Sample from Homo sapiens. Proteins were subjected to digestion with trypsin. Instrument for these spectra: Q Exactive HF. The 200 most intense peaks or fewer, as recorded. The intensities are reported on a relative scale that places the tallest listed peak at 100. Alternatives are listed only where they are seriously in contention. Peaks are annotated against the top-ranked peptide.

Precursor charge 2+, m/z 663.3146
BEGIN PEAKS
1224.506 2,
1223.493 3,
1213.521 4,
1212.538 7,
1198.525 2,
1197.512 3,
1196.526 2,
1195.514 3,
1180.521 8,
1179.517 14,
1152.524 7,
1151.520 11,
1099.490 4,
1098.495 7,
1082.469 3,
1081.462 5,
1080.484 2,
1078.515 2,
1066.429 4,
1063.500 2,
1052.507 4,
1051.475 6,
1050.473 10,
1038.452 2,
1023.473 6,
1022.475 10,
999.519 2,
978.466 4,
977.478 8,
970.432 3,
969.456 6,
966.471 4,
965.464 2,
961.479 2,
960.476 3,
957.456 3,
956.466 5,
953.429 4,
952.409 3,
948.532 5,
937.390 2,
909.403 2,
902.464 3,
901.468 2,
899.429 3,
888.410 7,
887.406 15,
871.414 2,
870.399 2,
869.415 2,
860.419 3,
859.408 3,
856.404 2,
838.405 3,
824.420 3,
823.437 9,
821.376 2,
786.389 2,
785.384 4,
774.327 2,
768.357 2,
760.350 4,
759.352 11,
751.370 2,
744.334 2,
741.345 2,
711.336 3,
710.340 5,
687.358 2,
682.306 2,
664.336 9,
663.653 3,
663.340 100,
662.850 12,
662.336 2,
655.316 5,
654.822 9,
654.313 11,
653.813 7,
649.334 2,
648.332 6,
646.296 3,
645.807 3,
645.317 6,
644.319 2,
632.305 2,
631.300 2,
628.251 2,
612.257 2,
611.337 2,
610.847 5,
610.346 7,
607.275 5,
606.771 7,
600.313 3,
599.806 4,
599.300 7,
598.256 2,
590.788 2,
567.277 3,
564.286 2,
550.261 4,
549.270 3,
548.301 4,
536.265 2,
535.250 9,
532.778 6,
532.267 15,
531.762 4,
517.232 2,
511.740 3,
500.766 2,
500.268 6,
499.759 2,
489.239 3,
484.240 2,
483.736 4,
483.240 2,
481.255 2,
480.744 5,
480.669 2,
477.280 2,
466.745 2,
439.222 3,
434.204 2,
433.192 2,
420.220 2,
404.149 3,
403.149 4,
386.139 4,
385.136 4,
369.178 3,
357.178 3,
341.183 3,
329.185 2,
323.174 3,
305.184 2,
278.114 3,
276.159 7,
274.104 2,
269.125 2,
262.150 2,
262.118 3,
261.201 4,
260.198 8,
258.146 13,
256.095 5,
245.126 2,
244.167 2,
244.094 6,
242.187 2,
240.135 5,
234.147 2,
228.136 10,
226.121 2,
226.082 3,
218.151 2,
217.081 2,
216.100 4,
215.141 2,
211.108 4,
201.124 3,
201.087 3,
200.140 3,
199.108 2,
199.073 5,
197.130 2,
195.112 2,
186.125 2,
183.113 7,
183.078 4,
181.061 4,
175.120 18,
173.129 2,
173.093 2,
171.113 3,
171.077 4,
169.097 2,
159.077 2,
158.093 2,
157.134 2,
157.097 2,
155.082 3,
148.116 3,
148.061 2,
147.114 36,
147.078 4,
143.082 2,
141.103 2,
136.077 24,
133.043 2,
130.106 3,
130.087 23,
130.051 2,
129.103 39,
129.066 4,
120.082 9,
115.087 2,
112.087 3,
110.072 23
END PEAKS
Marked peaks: 112.087 imm. R-NH3; 129.103 y1-H2O; 130.087 y1-NH3; 130.106 y1-H2O isotope; 136.077 imm. Y; 147.114 y1; 148.116 y1 isotope; 200.140 a2; 211.108 b2-NH3; 228.136 b2; 258.146 y2-H2O; 276.159 y2; 329.185 a3; 357.178 b3; 439.222 y3; 517.232 b8-NH3++; 549.270 y4-H2O; 550.261 y4-NH3; 567.277 y4; 598.256 y9-NH3++; 606.771 y9++; 607.275 y9++ isotope; 644.319 b5; 654.313 precursor-H2O++; 682.306 y5; 741.345 b6-H2O; 759.352 b6; 760.350 b6 isotope; 821.376 y6-NH3; 838.405 y6; 859.408 a7; 860.419 a7 isotope; 887.406 b7; 888.410 b7 isotope; 952.409 y7-NH3; 969.456 y7; 1022.475 a8; 1023.473 a8 isotope; 1050.473 b8; 1051.475 b8 isotope; 1080.484 y8-H2O; 1081.462 y8-NH3; 1082.469 y8-NH3 isotope; 1098.495 y8; 1099.490 y8 isotope; 1151.520 a9; 1152.524 a9 isotope; 1179.517 b9; 1180.521 b9 isotope; 1195.514 y9-NH3; 1196.526 y9-NH3 isotope; 1212.538 y9
Rank 1: LNEMRDQYEK (confident, 99%)
Modified residues: none; Monoisotopic mass: 1324.6082 Da; Precursor mass error: +4.9 ppm; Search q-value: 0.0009; Peptide ends: one end was not made by the enzyme; Order taken from the database: none